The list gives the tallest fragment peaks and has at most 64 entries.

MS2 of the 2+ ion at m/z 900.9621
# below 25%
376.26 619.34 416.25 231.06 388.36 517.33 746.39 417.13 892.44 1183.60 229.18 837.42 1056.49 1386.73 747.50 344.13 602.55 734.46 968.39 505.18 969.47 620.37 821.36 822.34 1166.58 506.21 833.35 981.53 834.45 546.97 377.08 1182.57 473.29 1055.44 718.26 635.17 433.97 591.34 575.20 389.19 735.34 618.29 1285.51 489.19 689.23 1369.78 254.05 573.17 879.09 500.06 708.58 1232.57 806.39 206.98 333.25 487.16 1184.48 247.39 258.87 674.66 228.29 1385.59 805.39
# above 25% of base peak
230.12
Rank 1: (tmt)-WTTQSFSDNEK(tmt)
Probability correct: 99%
Monoisotopic mass: 1799.9096 Da
Matched intensity: 36%
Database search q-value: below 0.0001
Taxon: Mus musculus
Order not fixed by the main ion series: none
Fragment assignments:
376.26: y1
505.18: y2
619.34: y3
734.46: y4
821.36: y5
968.39: y6
1055.44: y7
1183.60: y8
1385.59: y10
416.25: b1
517.33: b2
618.29: b3
746.39: b4
833.35: b5
1182.57: b8
1166.58: y8-NH3
388.36: a1
805.39: a5
377.08: y1 13C
620.37: y3 13C
747.50: b4 13C
1184.48: y8 13C

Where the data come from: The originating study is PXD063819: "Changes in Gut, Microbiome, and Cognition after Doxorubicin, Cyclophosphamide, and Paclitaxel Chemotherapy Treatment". The origin of the sample is Mus musculus. Proteolysis was carried out with trypsin. For these measurements the instrument was Orbitrap Eclipse. Fragment m/z values are accurate only to about 0.5.